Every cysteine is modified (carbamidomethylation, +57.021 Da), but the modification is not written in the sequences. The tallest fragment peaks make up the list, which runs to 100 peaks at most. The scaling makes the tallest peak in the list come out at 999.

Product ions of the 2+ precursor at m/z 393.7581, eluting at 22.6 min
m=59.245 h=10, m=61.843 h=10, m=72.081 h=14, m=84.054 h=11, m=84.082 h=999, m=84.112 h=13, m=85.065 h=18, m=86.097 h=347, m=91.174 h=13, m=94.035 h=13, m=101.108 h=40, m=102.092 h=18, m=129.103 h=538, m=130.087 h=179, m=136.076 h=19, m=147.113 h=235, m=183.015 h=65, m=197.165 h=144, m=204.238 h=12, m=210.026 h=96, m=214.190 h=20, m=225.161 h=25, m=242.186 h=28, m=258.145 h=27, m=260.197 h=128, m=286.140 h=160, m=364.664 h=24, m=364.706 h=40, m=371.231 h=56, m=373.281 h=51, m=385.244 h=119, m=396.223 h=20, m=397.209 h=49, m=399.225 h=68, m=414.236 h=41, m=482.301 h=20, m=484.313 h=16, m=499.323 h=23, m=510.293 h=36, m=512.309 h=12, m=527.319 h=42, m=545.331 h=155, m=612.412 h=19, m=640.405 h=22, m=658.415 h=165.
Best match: KIGDILK (prob. 98%)
Formula: C36H67N9O10
Calculated monoisotopic mass: 785.5011 Da
Error: +0.7 ppm
Stretches of unproven order: G3-D4
Ions assigned:
y1	147.113
y2	260.197
y3	373.281
y5	545.331
y6	658.415
b2	242.186
b4	414.236
b5	527.319
b6	640.405
y1-18	129.103
y1-17	130.087
b2-17	225.161
b4-18	396.223
b4-17	397.209
b5-17	510.293
a1	101.108
a2	214.190
a5	499.323
a6	612.412
prec-17^2	385.244
IGD internal	286.140
IGDI internal	399.225
imm(K-17)	84.082
imm(L/I)	86.097

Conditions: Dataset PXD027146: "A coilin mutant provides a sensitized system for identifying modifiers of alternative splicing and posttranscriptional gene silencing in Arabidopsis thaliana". The material is from Arabidopsis thaliana. Experimental condition: strain: Col-0; material: seedlings; time: 2 weeks old. The protein sample was treated with trypsin for digestion. Setup: Q Exactive, HCD.